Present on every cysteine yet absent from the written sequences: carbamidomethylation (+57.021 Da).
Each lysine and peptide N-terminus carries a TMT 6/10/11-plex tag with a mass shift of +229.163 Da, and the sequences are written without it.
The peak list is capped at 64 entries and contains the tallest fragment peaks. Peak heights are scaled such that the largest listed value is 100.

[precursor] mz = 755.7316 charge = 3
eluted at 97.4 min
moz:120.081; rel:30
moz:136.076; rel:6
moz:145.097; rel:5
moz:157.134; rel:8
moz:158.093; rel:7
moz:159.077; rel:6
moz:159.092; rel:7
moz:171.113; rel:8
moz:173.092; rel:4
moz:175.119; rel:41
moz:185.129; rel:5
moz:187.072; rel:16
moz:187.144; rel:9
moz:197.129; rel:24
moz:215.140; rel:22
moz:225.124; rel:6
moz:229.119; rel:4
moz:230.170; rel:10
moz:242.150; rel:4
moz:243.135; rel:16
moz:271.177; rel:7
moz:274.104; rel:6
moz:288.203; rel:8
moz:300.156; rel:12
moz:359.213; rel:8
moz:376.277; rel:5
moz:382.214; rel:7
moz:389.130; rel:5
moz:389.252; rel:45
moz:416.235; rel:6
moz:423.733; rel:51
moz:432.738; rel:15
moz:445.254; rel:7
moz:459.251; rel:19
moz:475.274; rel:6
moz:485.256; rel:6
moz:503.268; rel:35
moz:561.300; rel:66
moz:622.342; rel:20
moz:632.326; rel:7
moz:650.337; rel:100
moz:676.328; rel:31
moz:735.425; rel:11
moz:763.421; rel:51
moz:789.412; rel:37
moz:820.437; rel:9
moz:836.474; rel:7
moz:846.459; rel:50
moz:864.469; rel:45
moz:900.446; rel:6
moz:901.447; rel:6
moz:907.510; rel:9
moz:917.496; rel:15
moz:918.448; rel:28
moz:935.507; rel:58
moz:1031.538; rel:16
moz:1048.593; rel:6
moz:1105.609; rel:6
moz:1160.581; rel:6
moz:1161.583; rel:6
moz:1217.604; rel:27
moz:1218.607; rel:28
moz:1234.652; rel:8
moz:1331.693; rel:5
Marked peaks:
  175.119 y1
  288.203 y2
  389.252 y3
  561.300 y5
  676.328 y6
  789.412 y7
  918.448 y8
  1031.538 y9
  1160.581 y10
  1217.604 y11
  359.213 b1
  416.235 b2
  503.268 b3
  650.337 b4
  763.421 b5
  864.469 b6
  935.507 b7
  1048.593 b8
  1105.609 b9
  1234.652 b10
  158.093 y1-NH3
  271.177 y2-NH3
  900.446 y8-H2O
  485.256 b3-H2O
  632.326 b4-H2O
  846.459 b6-H2O
  917.496 b7-H2O
  475.274 a3
  622.342 a4
  735.425 a5
  836.474 a6
  907.510 a7
  145.097 internal-TA-CO
  157.134 internal-AI-CO
  159.077 internal-GE-CO
  171.113 internal-IG
  173.092 internal-TA
  185.129 internal-AI
  187.072 internal-GE
  187.144 internal-LT-CO
  197.129 internal-LT-H2O
  215.140 internal-LT
  225.124 internal-EL-H2O
  229.119 internal-LD
  242.150 internal-AIG
  243.135 internal-EL
  274.104 internal-GDT
  300.156 internal-IGE
  389.130 internal-DGDT
  120.081 immonium F
  230.170 tag ion
  901.447 y8-H2O M+1
  1161.583 y10 M+1
  1218.607 y11 M+1
Peptide matches:
1. EGSFLTAIGELELDGDTLR, 99%
Elemental formula: C96[13C]4H162N23[15N]O35
Precursor mass error: -0.4 ppm
Bond coverage: 17 of 18
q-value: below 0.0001
From protein: Mitochondrial E3 ubiquitin protein ligase 1 (Mul1, Q9VZJ9)
Protein positions: 181-199
Organism: Drosophila melanogaster
Precursor neutral mass: 2264.173 Da
Residues the ladder does not order: G15-D16

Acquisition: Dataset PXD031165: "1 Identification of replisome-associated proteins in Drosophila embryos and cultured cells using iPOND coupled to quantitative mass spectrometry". The analysed material came from Drosophila melanogaster. Sample conditions: extract: iPOND streptavidin pull-down of EdU-labelled nascent chromatin; multiplexed conditions: EdU pulse and thymidine chase replicates. Proteins were cut into peptides with trypsin. Acquired with HCD fragmentation.